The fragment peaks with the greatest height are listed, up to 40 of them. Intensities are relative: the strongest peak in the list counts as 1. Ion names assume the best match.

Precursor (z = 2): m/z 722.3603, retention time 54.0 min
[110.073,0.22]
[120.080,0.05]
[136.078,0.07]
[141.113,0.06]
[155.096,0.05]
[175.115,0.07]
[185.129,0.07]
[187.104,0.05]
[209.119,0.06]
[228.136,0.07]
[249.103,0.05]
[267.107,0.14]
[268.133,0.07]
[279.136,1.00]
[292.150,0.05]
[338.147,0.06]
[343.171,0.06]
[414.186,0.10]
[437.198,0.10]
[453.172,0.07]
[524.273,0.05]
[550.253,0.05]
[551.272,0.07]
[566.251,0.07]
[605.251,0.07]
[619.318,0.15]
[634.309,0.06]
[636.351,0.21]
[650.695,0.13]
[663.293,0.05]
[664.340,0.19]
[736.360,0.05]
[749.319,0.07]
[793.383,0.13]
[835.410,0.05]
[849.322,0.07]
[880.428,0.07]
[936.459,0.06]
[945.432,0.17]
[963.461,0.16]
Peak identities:
279.14 → y(2)
228.14 → b(2)
664.34 → b(6)
793.38 → b(7)
880.43 → b(8)
963.46 → b(9)-18
636.35 → a(6)
185.13 → int IA
338.15 → int AHE
453.17 → int DAHE
110.07 → immonium H
136.08 → immonium Y
Top hit: INIDAHESTIAPY (high)
Mods: none
Chemical formula: C64H98N16O22
Mass error: +1.3 ppm
Bond coverage: 5 of 12
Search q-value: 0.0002
Protein match: HTH-type transcriptional regulator RamB (ramB, Q8NTD8)
Protein's organism: Corynebacterium glutamicum
Observed mass: 1442.706 Da
Order not fixed by the main ion series: I1-N2, I3-H6, T9-A11, P12-Y13

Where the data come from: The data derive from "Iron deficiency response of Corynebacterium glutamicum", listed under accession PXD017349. Sample origin: Corynebacterium glutamicum ATCC 13032. The sample: strain: ATCC 13032; genotype: wild type; material: cells; medium: glucose minimal medium; time: late exponential phase; treatment: regular iron; dose: 36 µM iron. Protease: trypsin. Data were collected on TripleTOF 6600.